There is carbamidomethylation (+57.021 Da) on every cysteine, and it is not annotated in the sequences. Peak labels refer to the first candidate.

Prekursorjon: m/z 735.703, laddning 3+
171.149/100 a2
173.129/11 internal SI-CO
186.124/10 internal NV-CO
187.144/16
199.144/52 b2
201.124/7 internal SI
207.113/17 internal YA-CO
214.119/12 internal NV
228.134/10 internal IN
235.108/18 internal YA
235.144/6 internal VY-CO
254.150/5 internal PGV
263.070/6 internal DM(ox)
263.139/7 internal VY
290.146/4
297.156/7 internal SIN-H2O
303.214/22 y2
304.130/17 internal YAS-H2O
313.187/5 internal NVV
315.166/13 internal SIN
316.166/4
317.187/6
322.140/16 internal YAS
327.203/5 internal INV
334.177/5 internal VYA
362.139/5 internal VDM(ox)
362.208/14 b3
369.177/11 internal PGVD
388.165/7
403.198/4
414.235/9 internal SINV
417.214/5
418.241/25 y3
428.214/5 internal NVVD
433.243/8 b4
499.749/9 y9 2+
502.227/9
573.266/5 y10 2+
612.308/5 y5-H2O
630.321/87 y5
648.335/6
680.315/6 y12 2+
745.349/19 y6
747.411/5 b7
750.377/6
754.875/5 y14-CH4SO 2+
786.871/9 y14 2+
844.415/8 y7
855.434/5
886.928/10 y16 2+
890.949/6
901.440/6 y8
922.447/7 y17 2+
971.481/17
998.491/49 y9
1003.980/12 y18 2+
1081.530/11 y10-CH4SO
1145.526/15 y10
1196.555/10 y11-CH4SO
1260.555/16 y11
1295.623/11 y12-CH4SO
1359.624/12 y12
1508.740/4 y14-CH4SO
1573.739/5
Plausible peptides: {"VVYASINVVDM(ox)PGVDPDDRK": "99%"}
Theoretical neutral mass: 2204.0783 Da
Bond coverage: 15 of 19
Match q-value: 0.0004
Source protein: GTP-dependent nucleic acid-binding protein EngD (COPRO5265_1291, B5Y9Z6)
Measured neutral mass: 2204.087 Da
Order taken from the database: S5-I6, P16-D17, R19-K20

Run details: Conditions of this sample: organism: SEM1b microbial consortium (Ruminiclostridium thermocellum, Coprothermobacter proteolyticus, Methanothermobacter thermautotrophicus and others); material: cells from culture; medium: spruce cellulose medium; time: 38 h. enzyme=trypsin. Which instrument and fragmentation? Q Exactive and HCD.